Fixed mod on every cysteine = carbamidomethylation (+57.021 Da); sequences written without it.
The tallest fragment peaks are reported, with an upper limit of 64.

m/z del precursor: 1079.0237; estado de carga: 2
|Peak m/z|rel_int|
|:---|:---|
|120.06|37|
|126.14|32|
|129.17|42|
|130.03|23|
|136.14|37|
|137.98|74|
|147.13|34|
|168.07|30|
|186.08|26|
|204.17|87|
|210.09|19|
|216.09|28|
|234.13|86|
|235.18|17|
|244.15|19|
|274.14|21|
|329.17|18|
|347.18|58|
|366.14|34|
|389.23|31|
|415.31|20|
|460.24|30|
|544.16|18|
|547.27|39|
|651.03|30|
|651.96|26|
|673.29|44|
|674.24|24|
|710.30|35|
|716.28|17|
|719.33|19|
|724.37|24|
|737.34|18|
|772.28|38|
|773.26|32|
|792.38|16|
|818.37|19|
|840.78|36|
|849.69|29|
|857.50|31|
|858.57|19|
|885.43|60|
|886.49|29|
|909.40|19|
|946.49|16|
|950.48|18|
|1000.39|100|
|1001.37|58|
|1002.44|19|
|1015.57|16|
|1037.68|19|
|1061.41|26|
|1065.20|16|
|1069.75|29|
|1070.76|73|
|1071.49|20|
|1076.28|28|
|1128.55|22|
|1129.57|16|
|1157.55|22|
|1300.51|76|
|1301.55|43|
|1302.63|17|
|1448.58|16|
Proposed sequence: REEEEVLDQGDFYSLLSK (99%)
Modifications: none; Molecular formula: C94H145N23O35; Matched intensity: 52%; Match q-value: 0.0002; Source protein: Peptidyl-glycine alpha-amidating monooxygenase (PAM, P19021); Protein positions: 379-396; Neutral mass: 2156.033 Da; Residues whose order the peaks leave open: R1-E3, G10-D11
Peaks accounted for: 1000.39 -> b8; 234.13 -> y2; 1300.51 -> b11; 885.43 -> b7; 347.18 -> y3; 1001.37 -> b8+i; 673.29 -> b5; 1301.55 -> b11+i; 129.17 -> a1 or y1-18; 547.27 -> y5; 772.28 -> b6; 136.14 -> imm. Y; 120.06 -> imm. F; 710.30 -> y6; 147.13 -> y1; 857.50 -> y7; 460.24 -> y4; 886.49 -> b7+i; 216.09 -> y2-18; 724.37 -> b12^2; 674.24 -> b5+i; 1128.55 -> b9; 1157.55 -> y10; 415.31 -> b3; 858.57 -> y7+i; 329.17 -> y3-18; 544.16 -> b4; 1129.57 -> b9+i

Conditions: Species sampled: Homo sapiens. The protein sample was treated with trypsin for digestion. Data acquired on Orbitrap Fusion Lumos. Low-resolution MS/MS; allow 0.5 m/z on fragment masses.